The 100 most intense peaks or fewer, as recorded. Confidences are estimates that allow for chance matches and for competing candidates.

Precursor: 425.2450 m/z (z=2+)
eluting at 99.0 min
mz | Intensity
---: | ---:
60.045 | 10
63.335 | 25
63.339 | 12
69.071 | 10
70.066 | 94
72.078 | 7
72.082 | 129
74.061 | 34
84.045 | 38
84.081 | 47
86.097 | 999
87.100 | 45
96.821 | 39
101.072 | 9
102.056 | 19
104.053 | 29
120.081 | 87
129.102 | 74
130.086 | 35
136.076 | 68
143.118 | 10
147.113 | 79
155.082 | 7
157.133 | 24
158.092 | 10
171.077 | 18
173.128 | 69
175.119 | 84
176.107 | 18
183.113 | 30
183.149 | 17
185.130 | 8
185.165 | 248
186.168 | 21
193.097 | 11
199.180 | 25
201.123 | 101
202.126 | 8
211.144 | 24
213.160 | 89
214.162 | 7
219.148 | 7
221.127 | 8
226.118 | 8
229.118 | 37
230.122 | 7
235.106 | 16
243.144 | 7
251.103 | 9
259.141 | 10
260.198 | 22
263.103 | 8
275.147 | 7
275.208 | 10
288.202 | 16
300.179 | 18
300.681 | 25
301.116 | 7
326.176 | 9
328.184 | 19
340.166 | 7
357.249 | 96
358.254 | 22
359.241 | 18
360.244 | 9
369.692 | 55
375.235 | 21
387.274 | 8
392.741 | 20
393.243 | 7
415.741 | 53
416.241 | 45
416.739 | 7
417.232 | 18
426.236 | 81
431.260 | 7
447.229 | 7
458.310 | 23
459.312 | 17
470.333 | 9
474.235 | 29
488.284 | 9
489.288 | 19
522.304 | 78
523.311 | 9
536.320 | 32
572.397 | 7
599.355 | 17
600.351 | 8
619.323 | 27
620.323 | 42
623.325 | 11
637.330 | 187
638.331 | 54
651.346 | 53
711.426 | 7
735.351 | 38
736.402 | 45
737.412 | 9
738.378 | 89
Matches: {"IVDFVTR": 0.99}
Modifications: none
Calculated monoisotopic mass: 848.4756 Da
Matched intensity: 57%
Cleavages seen: 5 of 6
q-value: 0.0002
Neutral mass: 848.475 Da
Order not shown by the fragments: V5-T6
Fragment assignments: 175.119 is y1 +R; 375.235 is y3 +VT; 522.304 is y4 +F; 637.330 is y5 +D; 736.402 is y6 +V; 213.160 is b2 +IV; 328.184 is b3 +D; 158.092 is y1-NH3; 259.141 is y2-NH3; 619.323 is y5-H2O; 185.165 is a2; 173.128 is int. VT-CO; 183.113 is int. VT-H2O; 201.123 is int. VT; 235.106 is int. DF-CO; 263.103 is int. DF; 72.082 is imm V; 74.061 is imm T; 86.097 is imm L/I; 120.081 is imm F; 87.100 is imm L/I M+1; 186.168 is a2 M+1; 202.126 is int. VT M+1; 214.162 is b2 M+1; 523.311 is y4 M+1; 638.331 is y5 M+1

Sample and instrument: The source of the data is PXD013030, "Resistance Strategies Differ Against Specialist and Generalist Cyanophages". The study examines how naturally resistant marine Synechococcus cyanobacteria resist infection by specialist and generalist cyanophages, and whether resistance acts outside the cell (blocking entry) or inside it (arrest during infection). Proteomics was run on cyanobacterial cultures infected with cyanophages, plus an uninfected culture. The sample: organism: Synechococcus; treatment: uninfected. The enzyme used for digestion was trypsin. Fragmentation was carried out by HCD, with Q Exactive as the instrument.